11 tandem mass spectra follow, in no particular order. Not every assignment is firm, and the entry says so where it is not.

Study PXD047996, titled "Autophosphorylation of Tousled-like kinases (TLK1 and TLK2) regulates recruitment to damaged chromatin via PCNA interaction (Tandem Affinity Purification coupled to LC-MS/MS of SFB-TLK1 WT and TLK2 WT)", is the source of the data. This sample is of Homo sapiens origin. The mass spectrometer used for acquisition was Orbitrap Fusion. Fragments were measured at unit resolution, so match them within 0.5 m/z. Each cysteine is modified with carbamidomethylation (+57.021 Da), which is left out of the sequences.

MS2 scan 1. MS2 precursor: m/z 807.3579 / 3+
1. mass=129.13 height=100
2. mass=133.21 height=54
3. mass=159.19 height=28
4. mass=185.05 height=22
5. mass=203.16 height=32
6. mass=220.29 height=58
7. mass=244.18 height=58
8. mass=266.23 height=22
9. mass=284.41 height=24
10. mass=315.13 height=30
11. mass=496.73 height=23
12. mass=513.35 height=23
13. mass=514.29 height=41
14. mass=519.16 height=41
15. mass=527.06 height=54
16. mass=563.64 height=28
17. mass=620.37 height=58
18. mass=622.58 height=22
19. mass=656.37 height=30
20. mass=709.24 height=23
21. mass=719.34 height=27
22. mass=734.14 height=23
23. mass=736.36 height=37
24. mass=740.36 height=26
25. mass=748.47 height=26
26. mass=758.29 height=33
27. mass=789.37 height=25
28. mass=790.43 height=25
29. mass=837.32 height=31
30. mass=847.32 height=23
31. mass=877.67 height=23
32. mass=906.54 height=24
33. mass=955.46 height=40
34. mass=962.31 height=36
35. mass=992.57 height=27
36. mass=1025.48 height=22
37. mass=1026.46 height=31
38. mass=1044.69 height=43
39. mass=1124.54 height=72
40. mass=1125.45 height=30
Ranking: no confident match
Neutral mass: 2419.052 Da

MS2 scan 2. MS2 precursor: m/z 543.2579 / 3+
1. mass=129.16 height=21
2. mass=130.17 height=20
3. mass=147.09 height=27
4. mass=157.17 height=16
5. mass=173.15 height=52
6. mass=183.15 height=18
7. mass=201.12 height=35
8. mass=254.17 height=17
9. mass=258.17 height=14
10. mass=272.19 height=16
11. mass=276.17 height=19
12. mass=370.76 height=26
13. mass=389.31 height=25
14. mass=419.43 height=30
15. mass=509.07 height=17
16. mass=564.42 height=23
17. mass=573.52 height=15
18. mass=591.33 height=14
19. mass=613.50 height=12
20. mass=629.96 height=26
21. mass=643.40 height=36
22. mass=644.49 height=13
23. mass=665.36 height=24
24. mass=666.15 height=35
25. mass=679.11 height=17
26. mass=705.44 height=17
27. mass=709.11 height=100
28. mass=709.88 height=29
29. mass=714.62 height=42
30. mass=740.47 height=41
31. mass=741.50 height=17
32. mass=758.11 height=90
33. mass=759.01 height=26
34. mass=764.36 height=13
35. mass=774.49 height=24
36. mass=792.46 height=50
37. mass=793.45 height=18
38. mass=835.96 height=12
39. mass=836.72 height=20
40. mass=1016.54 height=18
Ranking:
1) ISALENS[Phospho]KNSDLEK (0.95)
Elemental formula: C64H111N18O29P
Neutral mass: 1626.752 Da
Ion assignments: [(709.11, "y13-H3PO4(2+)"), (758.11, "y13(2+)"), (173.15, "a2"), (714.62, "y12(2+)"), (201.12, "b2"), (147.09, "y1"), (629.96, "y11-H3PO4(2+)"), (389.31, "y3"), (665.36, "y12-H3PO4(2+)"), (129.16, "y1-H2O"), (276.17, "y2"), (1016.54, "y9-H3PO4"), (183.15, "b2-H2O"), (705.44, "y6"), (679.11, "y11(2+)"), (254.17, "b3-H2O"), (509.07, "y9-H3PO4(2+)"), (272.19, "b3"), (573.52, "y10-H3PO4(2+)"), (258.17, "y2-H2O"), (591.33, "y5"), (613.50, "y10-H2O(2+)")]

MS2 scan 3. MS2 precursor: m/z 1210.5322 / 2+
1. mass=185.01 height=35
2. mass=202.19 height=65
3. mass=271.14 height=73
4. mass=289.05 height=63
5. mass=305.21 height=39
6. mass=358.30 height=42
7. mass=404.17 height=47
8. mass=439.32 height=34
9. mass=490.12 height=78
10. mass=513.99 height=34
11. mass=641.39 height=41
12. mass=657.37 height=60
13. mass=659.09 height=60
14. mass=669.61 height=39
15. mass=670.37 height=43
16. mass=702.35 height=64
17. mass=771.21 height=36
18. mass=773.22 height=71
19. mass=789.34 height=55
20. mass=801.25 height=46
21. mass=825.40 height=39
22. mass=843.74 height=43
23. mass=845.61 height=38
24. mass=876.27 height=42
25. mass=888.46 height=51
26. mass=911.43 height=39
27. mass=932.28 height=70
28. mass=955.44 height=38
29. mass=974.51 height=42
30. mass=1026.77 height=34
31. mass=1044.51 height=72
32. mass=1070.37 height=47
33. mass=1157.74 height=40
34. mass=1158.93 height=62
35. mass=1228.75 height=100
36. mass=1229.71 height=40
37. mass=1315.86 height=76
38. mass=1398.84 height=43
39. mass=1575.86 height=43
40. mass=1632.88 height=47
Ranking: not identified
Neutral mass: 2419.050 Da

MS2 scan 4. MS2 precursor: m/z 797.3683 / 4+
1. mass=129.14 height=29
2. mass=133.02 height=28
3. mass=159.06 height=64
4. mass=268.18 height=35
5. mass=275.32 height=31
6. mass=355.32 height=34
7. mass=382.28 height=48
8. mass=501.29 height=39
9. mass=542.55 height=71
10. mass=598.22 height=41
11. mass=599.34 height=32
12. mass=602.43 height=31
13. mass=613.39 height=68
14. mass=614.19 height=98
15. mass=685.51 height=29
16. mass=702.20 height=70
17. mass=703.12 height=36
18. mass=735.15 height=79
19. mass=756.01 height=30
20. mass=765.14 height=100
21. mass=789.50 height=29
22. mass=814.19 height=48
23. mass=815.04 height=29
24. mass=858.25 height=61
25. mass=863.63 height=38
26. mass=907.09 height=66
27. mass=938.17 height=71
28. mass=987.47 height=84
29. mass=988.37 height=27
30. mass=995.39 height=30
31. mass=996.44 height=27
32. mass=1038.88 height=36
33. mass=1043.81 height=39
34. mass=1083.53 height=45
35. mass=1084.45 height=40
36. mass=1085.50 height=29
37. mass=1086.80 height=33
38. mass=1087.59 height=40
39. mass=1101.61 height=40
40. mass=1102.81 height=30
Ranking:
1) GPLNSESSNQSLCSVGS[Phospho]LSDKEVETPEKK (0.65)
2) GPLNSESSNQSLCSVGSLS[Phospho]DKEVETPEKK (0.30)
The peaks do not settle the modification site.
Neutral mass: 3185.444 Da
Ion assignments for the first candidate: [(765.14, "y14-H3PO4(2+)"), (938.17, "y17-H3PO4(2+)"), (907.09, "y16(2+)"), (814.19, "y14(2+)"), (382.28, "b4"), (598.22, "b6"), (1087.59, "y9"), (1101.61, "b11"), (1043.81, "y18(2+) or y28(3+)"), (501.29, "y4"), (863.63, "y15(2+)"), (268.18, "b3"), (602.43, "y5"), (275.32, "y2"), (685.51, "b7"), (129.14, "y1-H2O")]

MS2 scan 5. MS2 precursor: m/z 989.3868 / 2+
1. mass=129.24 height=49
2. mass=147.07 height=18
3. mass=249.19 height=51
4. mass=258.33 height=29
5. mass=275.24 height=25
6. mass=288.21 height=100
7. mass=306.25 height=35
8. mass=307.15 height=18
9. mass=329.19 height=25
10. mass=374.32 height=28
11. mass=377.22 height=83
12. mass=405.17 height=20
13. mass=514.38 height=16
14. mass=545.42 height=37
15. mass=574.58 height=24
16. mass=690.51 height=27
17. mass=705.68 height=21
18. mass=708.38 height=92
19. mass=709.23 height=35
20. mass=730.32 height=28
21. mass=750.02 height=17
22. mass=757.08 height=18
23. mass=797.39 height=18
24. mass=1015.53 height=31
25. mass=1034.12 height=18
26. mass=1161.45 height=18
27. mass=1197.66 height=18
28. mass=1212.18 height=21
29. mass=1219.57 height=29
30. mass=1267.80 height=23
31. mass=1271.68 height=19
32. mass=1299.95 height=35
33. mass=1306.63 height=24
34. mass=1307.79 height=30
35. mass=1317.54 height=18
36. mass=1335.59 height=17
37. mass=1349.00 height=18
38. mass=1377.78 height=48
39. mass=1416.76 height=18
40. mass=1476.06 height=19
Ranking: unidentified
Neutral mass: 1976.759 Da

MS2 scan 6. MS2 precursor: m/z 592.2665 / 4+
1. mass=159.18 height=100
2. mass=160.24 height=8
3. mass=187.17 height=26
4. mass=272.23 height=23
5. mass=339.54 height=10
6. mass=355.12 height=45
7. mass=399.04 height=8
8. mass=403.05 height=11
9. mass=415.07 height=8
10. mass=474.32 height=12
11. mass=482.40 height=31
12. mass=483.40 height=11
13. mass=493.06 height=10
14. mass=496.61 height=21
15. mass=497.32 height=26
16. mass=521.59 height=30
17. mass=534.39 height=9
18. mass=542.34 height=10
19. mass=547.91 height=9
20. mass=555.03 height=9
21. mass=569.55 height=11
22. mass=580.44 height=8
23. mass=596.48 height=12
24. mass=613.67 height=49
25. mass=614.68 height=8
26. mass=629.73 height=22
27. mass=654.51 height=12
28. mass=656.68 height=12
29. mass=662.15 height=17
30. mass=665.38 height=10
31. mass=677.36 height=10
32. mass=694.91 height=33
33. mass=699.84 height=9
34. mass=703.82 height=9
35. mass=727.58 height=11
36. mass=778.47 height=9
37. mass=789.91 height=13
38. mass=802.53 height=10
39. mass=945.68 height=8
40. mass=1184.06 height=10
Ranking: unknown
Neutral mass: 2365.037 Da

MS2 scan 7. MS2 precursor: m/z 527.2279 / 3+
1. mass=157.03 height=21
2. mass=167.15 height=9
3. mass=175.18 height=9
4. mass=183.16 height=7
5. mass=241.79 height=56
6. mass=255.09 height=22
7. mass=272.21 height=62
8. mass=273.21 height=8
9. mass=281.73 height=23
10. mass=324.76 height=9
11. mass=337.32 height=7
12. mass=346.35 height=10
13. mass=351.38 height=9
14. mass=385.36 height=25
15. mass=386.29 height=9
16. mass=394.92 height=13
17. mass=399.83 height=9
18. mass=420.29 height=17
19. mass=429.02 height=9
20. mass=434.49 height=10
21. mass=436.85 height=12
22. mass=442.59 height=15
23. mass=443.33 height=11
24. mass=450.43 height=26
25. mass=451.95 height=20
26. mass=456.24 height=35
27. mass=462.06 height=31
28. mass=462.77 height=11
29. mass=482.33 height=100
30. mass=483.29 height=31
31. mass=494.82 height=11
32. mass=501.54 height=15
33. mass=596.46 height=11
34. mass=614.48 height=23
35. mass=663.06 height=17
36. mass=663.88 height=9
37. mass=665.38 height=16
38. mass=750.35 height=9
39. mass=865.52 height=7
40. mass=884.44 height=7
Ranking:
1) SS[Phospho]PQHSLS[Phospho]NPLPR (0.50)
2) SS[Phospho]PQHS[Phospho]LSNPLPR (0.30)
3) S[Phospho]SPQHSLS[Phospho]NPLPR (0.10)
4) S[Phospho]SPQHS[Phospho]LSNPLPR (0.05)
The peaks do not settle the modification site.
Neutral mass: 1578.662 Da
Ion assignments for the first candidate: [(482.33, "y4"), (272.21, "y2"), (241.79, "y4(2+)"), (483.29, "y4+i"), (385.36, "y3"), (614.48, "y11-H3PO4(2+)"), (255.09, "b2"), (665.38, "y6-H3PO4"), (596.46, "y5"), (494.82, "precursor-H3PO4(3+)"), (175.18, "y1"), (386.29, "y3+i"), (865.52, "y8-H3PO4")]

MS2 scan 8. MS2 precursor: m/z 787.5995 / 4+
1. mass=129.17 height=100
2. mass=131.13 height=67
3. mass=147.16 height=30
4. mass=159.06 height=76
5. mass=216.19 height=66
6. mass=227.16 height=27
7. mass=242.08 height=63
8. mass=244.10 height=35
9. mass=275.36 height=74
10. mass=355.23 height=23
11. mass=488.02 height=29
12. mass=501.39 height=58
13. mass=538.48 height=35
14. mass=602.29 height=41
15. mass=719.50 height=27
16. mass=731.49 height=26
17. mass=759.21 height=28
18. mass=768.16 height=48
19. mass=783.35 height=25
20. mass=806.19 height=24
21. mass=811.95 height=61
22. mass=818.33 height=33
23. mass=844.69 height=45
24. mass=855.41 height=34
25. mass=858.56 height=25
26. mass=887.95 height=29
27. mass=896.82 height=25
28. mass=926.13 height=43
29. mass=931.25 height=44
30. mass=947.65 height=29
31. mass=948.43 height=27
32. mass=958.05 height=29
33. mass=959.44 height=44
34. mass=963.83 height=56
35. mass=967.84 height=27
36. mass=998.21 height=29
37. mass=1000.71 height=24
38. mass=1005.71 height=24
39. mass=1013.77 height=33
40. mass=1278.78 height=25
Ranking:
1) ASTNNESS[Phospho]NHSFGSLGSLSDKESETPEKK (0.30)
2) ASTNNES[Phospho]SNHSFGSLGSLSDKESETPEKK (0.30)
3) ASTNNESSNHS[Phospho]FGSLGSLSDKESETPEKK (0.15)
4) ASTNNESSNHSFGS[Phospho]LGSLSDKESETPEKK (0.10)
5) something unlisted (0.15)
The peaks do not settle the modification site.
Neutral mass: 3146.369 Da
Ion assignments for the first candidate: [(129.17, "y1-H2O"), (159.06, "b2"), (275.36, "y2"), (131.13, "a2"), (242.08, "b3-H2O"), (501.39, "y4"), (963.83, "y26(3+)"), (768.16, "y14(2+)"), (844.69, "y23(3+)"), (602.29, "y5"), (538.48, "y9(2+)"), (818.33, "y7"), (1013.77, "y19(2+)"), (147.16, "y1"), (947.65, "y8"), (488.02, "b5"), (759.21, "y14-H2O(2+) or y14-NH3(2+)"), (731.49, "y6"), (783.35, "precursor-H2O(4+)"), (896.82, "y17(2+)")]

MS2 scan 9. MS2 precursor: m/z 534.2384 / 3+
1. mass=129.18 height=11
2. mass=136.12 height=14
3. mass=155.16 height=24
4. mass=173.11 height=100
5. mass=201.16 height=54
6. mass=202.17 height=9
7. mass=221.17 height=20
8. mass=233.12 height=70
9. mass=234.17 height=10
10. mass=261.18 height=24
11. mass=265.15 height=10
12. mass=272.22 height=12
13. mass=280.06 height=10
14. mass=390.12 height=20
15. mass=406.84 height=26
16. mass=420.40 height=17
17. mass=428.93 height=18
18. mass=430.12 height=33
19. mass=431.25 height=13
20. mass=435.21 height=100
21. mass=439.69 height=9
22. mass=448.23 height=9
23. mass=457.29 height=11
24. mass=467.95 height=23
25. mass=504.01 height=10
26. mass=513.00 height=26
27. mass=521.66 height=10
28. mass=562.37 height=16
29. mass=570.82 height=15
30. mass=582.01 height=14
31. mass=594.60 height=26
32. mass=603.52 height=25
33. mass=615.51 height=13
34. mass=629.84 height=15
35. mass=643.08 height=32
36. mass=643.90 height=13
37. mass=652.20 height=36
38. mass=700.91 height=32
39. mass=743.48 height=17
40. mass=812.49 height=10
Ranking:
1) AEPYETS[Phospho]QGKGTPR (0.90)
2) AEPYET[Phospho]SQGKGTPR (0.05)
The peaks do not settle the modification site.
Elemental formula: C64H102N19O27P
Neutral mass: 1599.693 Da
Ion assignments for the first candidate: [(435.21, "y11(3+) or y12-H3PO4(3+)"), (173.11, "a2"), (201.16, "b2"), (652.20, "y11(2+) or y12-H3PO4(2+)"), (430.12, "y4 or b7(2+)"), (700.91, "y12(2+)"), (406.84, "y8-H3PO4(2+)"), (603.52, "y11-H3PO4(2+)"), (743.48, "y7"), (570.82, "y10(2+)"), (136.12, "Y immonium"), (615.51, "y6"), (272.22, "y2"), (457.29, "y9-H3PO4(2+)"), (280.06, "y5(2+) or b3-H2O"), (812.49, "y8-H3PO4")]

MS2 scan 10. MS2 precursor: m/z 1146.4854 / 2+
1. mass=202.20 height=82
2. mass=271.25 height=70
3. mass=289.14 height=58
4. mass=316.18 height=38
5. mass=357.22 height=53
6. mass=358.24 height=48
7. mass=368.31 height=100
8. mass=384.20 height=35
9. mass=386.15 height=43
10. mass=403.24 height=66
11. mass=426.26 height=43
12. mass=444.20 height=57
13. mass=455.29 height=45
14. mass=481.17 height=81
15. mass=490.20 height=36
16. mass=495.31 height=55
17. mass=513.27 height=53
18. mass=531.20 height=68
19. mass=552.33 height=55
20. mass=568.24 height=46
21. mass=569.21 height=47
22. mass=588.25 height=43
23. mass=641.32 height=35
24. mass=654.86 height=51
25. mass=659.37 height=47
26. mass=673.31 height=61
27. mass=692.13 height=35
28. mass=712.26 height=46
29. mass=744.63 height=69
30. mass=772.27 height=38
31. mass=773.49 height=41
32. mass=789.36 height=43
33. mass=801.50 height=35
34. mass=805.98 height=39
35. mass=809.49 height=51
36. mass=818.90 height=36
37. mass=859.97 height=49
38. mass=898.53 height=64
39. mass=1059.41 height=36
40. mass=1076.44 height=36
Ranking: unidentified
Neutral mass: 2290.956 Da

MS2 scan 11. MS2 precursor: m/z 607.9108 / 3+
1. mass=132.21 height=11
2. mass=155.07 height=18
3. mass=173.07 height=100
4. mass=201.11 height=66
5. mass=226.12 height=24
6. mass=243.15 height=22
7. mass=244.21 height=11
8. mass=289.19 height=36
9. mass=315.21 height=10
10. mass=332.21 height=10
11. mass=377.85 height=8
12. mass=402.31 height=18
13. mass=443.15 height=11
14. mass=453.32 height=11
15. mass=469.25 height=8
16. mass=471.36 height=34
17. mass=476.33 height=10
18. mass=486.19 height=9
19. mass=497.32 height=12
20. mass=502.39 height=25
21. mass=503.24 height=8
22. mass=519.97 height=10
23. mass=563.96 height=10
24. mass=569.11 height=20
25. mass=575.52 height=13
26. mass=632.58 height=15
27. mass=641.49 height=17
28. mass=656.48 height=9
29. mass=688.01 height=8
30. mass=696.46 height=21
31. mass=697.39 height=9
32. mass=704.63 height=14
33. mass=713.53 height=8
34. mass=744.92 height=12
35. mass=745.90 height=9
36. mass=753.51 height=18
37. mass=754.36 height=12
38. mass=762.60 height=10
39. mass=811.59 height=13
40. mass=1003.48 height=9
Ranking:
1) AENQNESS[Phospho]QGKS[Phospho]IGGR (0.70)
2) AENQNES[Phospho]SQGKS[Phospho]IGGR (0.30)
The peaks do not settle the modification site.
Neutral mass: 1820.711 Da
Ion assignments for the first candidate: [(173.07, "a2"), (201.11, "b2"), (289.19, "y3"), (569.11, "y5 or y10(2+)"), (402.31, "y4"), (641.49, "y12-H3PO4(2+)"), (811.59, "y14(2+)"), (575.52, "precursor-H3PO4(3+)"), (443.15, "b4"), (762.60, "y14-H3PO4(2+)"), (476.33, "y9-H3PO4(2+)"), (315.21, "b3"), (519.97, "y10-H3PO4(2+)"), (486.19, "b9-H3PO4(2+)"), (697.39, "y6"), (656.48, "y7-H3PO4"), (377.85, "y7(2+)")]